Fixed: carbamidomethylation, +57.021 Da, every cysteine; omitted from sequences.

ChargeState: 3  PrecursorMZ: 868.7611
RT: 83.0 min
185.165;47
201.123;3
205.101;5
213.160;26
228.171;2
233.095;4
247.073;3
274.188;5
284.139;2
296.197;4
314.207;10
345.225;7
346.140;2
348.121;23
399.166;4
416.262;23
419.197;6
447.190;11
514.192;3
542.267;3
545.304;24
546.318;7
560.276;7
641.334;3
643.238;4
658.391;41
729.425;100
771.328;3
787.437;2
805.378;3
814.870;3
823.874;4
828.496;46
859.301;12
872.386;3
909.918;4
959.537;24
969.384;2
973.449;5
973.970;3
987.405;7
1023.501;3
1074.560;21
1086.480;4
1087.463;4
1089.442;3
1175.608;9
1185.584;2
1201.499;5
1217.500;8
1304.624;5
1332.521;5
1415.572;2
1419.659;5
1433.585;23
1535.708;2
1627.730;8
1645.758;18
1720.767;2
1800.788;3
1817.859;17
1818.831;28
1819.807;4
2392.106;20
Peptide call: IVTMDVKPWDDETDMVALEAAVR (prob. 99%)
Calculated mass: 2603.2611 Da; Precursor mass error: +0.1 ppm; Backbone bonds with an ion: 16 of 22; Source protein: Elongation factor 1-beta (SMACR_07431, A0A8S8ZQ80); Position in protein: 146-168; Measured neutral mass: 2603.261 Da; Termini: one end was not made by the enzyme
What each peak is: [(185.165, "a2"), (201.123, "internal VT"), (205.101, "internal TM-28"), (213.160, "b2"), (228.171, "internal VK"), (233.095, "internal TM"), (247.073, "internal MD"), (274.188, "y2"), (284.139, "internal PW"), (296.197, "b3-18"), (314.207, "b3"), (345.225, "y3"), (348.121, "internal TMD"), (399.166, "internal PWD"), (416.262, "y4"), (447.190, "internal VTMD"), (514.192, "internal PWDD"), (542.267, "b5-18"), (545.304, "y5"), (560.276, "b5"), (641.334, "b6-18"), (643.238, "internal PWDDE"), (658.391, "y6"), (729.425, "y7"), (787.437, "b7"), (814.870, "b14-17^2"), (828.496, "y8"), (959.537, "y9"), (1074.560, "y10"), (1175.608, "y11"), (1185.584, "b10"), (1419.659, "y13"), (1627.730, "b14-18"), (1645.758, "b14"), (1720.767, "y15"), (1800.788, "y16-17"), (1817.859, "y16"), (2392.106, "y21")]

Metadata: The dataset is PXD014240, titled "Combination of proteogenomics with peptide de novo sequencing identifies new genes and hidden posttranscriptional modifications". Sample from Sordaria macrospora. Sample conditions: strain: R19027 (wild type); genotype: wild type; genome: PRJNA391581; material: mycelium; time: 7 days; medium: BMM liquid medium; method: trypsin digestion, pH 8. Enzyme used for proteolysis: trypsin.